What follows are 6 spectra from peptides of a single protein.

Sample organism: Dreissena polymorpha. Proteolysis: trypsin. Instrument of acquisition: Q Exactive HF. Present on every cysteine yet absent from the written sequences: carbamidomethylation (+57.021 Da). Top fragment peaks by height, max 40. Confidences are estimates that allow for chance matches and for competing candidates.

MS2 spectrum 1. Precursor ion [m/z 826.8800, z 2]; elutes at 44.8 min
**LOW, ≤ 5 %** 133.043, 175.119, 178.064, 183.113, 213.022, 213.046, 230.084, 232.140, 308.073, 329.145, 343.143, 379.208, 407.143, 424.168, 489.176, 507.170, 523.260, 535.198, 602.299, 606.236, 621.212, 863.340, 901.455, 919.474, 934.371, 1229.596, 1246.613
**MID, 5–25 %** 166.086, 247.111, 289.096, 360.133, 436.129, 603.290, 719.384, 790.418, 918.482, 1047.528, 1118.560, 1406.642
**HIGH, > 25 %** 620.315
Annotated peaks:
| m/z | ion |
|---|---|
| 175.119 | y(1) +R |
| 232.140 | y(2) +G |
| 379.208 | y(3) +F |
| 523.260 | y(5) +GS |
| 620.315 | y(6) +P |
| 719.384 | y(7) +V |
| 790.418 | y(8) +A |
| 918.482 | y(9) +Q |
| 1047.528 | y(10) +E |
| 1118.560 | y(11) +A |
| 1246.613 | y(12) +Q |
| 1406.642 | y(13) +C |
| 247.111 | b(2) +VM[+15.9949] |
| 407.143 | b(3) +C |
| 535.198 | b(4) +Q |
| 606.236 | b(5) +A |
| 863.340 | b(7) +EQ |
| 934.371 | b(8) +A |
| 602.299 | y(6)-H2O |
| 603.290 | y(6)-NH3 |
| 901.455 | y(9)-NH3 |
| 1229.596 | y(12)-NH3 |
| 183.113 | b(2)-CH4SO |
| 343.143 | b(3)-CH4SO |
| 289.096 | internal CQ |
| 308.073 | internal M[+15.9949]C |
| 329.145 | internal QAE |
| 360.133 | internal CQA |
| 436.129 | internal M[+15.9949]CQ |
| 489.176 | internal CQAE |
| 507.170 | internal M[+15.9949]CQA |
| 133.043 | imm C(cam) |
Sequences that fit:
1) VM[+15.9949]CQAEQAVPGSFGR [high, 99%]

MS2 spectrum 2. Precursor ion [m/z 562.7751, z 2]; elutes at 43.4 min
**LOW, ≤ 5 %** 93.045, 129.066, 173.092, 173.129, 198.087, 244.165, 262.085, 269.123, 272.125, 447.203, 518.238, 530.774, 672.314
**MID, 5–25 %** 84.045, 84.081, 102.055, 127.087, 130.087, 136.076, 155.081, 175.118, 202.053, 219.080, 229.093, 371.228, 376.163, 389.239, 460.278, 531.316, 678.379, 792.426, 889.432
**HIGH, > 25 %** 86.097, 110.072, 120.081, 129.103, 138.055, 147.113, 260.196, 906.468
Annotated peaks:
| m/z | ion |
|---|---|
| 147.113 | y(1) +K |
| 260.196 | y(2) +L |
| 389.239 | y(3) +E |
| 460.278 | y(4) +A |
| 531.316 | y(5) +A |
| 678.379 | y(6) +F |
| 792.426 | y(7) +N |
| 906.468 | y(8) +N |
| 219.080 | b(2) +AM[+15.9949] |
| 129.103 | y(1)-H2O |
| 130.087 | y(1)-NH3 |
| 371.228 | y(3)-H2O |
| 889.432 | y(8)-NH3 |
| 155.081 | b(2)-CH4SO |
| 269.123 | b(3)-CH4SO |
| 672.314 | b(7)-CH4SO |
| 530.774 | p-CH4SO++ |
| 229.093 | internal NN |
| 262.085 | internal M[+15.9949]N |
| 272.125 | internal AAE |
| 376.163 | internal NNF |
| 84.045 | imm E-H2O |
| 84.081 | imm K-NH3 |
| 86.097 | imm L/I |
| 102.055 | imm E |
| 120.081 | imm F |
Sequences that fit:
1) AM[+15.9949]NNFAAELK [high, 99%]

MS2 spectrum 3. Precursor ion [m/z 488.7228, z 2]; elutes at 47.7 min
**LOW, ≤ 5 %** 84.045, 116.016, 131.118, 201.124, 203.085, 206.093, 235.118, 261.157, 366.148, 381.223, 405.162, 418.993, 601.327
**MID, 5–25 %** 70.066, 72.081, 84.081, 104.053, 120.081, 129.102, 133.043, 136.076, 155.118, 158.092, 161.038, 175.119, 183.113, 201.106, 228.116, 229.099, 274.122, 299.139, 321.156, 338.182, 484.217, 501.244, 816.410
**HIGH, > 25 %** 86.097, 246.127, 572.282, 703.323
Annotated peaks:
| m/z | ion |
|---|---|
| 175.119 | y(1) +R |
| 338.182 | y(2) +Y |
| 501.244 | y(3) +Y |
| 572.282 | y(4) +A |
| 703.323 | y(5) +M |
| 816.410 | y(6) +L |
| 274.122 | b(2) +CL |
| 405.162 | b(3) +M |
| 158.092 | y(1)-NH3 |
| 321.156 | y(2)-NH3 |
| 484.217 | y(3)-NH3 |
| 133.043 | a(1) |
| 246.127 | a(2) |
| 203.085 | internal MA |
| 366.148 | internal MAY |
| 86.097 | imm L/I |
| 104.053 | imm M |
| 136.076 | imm Y |
Sequences that fit:
1) CLMAYYR [high, 99%]

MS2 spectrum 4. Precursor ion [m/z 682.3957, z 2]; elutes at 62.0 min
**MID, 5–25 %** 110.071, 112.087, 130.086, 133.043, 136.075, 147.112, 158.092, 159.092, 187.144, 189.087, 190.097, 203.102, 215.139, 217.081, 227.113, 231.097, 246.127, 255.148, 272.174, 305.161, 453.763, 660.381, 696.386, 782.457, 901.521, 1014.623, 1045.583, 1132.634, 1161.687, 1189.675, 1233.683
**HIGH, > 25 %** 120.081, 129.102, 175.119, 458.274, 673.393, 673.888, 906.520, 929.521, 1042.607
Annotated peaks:
| m/z | ion |
|---|---|
| 175.119 | y(1) +R |
| 696.386 | y(5) |
| 906.520 | y(7) +PI |
| 453.763 | y(7)++ |
| 215.139 | b(2) +IT |
| 458.274 | b(4) +SR |
| 782.457 | b(7) +PIN |
| 929.521 | b(8) +F |
| 1042.607 | b(9) +I |
| 1189.675 | b(10) +F |
| 158.092 | y(1)-NH3 |
| 305.161 | y(2)-NH3 |
| 1045.583 | y(8)-NH3 |
| 1132.634 | y(9)-NH3 |
| 1233.683 | y(10)-NH3 |
| 187.144 | a(2) |
| 901.521 | a(8) |
| 1161.687 | a(10) |
| 673.393 | p-H2O++ |
| 673.888 | p-NH3++ |
| 189.087 | internal TS |
| 112.087 | imm R-NH3 |
| 120.081 | imm F |
Sequences that fit:
1) ITSRPINFIFR [high, 99%]

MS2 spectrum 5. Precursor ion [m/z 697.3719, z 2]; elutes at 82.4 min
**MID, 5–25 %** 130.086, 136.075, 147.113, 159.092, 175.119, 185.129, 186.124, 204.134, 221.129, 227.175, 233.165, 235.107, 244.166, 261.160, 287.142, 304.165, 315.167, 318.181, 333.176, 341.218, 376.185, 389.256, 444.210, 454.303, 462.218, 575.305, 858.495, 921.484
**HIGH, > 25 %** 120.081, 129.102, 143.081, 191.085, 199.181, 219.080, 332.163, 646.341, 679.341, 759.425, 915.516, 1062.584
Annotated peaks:
| m/z | ion |
|---|---|
| 147.113 | y(1) +K |
| 204.134 | y(2) +G |
| 333.176 | y(3) +E |
| 462.218 | y(4) +E |
| 575.305 | y(5) +L |
| 646.341 | y(6) +A |
| 759.425 | y(7) +I |
| 858.495 | y(8) +V |
| 915.516 | y(9) +G |
| 1062.584 | y(10) +F |
| 219.080 | b(2) +SM |
| 332.163 | b(3) +L |
| 129.102 | y(1)-H2O |
| 130.086 | y(1)-NH3 |
| 186.124 | y(2)-H2O |
| 315.167 | y(3)-H2O |
| 444.210 | y(4)-H2O |
| 191.085 | a(2) |
| 304.165 | a(3) |
| 185.129 | internal IA |
| 233.165 | internal LF-CO |
| 261.160 | internal LF |
| 318.181 | internal LFG |
| 341.218 | internal GVIA |
| 120.081 | imm F |
Sequences that fit:
1) SMLFGVIALEEGK [high, 99%]

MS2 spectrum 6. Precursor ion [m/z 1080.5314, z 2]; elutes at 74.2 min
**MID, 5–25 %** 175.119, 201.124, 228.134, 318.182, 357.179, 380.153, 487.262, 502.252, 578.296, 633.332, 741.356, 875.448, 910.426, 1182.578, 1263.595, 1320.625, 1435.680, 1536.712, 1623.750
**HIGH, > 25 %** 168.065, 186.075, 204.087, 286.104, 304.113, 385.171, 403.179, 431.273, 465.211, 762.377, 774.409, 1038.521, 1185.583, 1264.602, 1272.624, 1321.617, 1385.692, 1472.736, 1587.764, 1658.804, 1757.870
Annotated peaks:
| m/z | ion |
|---|---|
| 431.273 | y(3) +QRK |
| 633.332 | y(5) +SD |
| 762.377 | y(6) +E |
| 875.448 | y(7) +I |
| 1038.521 | y(8) +Y |
| 1185.583 | y(9) +F |
| 1272.624 | y(10) +S |
| 1385.692 | y(11) +L |
| 1472.736 | y(12) +S |
| 1587.764 | y(13) +D |
| 1658.804 | y(14) +A |
| 1757.870 | y(15) +V |
| 304.113 | b(3) +SDT |
| 403.179 | b(4) +V |
| 502.252 | b(5) +V |
| 286.104 | b(3)-H2O |
| 385.171 | b(4)-H2O |
| 201.124 | internal TV |
Sequences that fit:
1) SDTVVADSLSFYIESDQRK [high, 99%]

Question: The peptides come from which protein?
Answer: NTR domain-containing protein (DPMN_172131, A0A9D4E2J1).